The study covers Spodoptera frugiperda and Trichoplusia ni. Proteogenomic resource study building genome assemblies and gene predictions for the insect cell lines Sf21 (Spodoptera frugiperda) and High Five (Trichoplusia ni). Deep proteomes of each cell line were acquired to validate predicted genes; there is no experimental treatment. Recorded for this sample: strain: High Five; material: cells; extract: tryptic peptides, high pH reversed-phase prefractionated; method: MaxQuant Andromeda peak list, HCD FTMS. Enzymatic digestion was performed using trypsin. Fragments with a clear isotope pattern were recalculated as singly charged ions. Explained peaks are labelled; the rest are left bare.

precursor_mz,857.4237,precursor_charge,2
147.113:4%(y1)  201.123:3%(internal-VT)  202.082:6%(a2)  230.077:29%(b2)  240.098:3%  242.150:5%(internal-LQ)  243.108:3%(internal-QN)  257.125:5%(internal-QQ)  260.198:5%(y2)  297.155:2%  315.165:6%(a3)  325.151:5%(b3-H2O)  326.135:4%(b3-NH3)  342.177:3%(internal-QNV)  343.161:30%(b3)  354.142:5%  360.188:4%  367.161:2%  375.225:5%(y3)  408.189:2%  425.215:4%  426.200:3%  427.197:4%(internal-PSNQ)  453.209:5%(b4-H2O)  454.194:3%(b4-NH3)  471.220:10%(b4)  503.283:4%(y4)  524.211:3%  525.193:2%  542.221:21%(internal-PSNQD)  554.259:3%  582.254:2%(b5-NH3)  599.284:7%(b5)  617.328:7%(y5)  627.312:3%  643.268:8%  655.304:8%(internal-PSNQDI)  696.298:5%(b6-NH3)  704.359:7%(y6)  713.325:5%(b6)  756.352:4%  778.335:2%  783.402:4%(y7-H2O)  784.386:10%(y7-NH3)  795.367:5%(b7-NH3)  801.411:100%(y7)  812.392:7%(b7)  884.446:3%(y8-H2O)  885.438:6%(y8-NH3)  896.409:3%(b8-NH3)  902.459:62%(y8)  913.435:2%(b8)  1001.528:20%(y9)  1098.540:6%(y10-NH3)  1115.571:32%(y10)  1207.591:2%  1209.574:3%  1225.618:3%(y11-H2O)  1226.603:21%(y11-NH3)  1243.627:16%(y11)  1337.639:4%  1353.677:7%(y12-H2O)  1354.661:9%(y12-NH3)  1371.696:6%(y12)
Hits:
  NDLQQNVTPSNQDIK, 99%
Modifications: none
Molecular formula: C70H116N22O28
Theoretical neutral mass: 1712.8329 Da
Error: -0.1 ppm
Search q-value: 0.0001
Organism: Trichoplusia ni
Observed mass: 1712.833 Da
Order not shown by the fragments: N1-D2